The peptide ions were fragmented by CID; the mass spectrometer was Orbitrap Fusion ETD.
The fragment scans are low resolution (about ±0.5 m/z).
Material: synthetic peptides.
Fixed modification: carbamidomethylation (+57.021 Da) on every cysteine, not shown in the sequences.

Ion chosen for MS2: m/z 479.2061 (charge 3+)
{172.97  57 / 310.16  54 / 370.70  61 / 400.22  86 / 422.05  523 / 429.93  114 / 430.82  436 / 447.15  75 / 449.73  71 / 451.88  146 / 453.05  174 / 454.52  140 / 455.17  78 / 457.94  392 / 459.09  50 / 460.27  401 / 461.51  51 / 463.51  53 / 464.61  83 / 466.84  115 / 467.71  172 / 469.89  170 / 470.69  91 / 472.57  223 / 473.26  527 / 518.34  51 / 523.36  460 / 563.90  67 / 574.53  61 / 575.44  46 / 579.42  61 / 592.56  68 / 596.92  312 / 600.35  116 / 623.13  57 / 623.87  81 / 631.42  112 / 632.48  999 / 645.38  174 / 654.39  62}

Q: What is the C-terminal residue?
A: Residue: lysine (K).

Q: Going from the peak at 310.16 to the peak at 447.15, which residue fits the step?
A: That is a gap of 136.99, so it matches histidine (H) (residue mass 137.06).

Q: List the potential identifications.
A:
- GDAFHGEQM[+15.9949]HYK (confidence 0.99)

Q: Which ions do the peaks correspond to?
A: 632.48 = y10(2+), 473.26 = prec-H2O(3+), 422.05 = b8(2+) or y10(3+), 523.36 = y8(2+), 430.82 = b11(3+), 460.27 = y11(3+), 596.92 = y9(2+), 645.38 = b11(2+), 447.15 = y3, 563.90 = b10(2+), 172.97 = b2, 310.16 = y2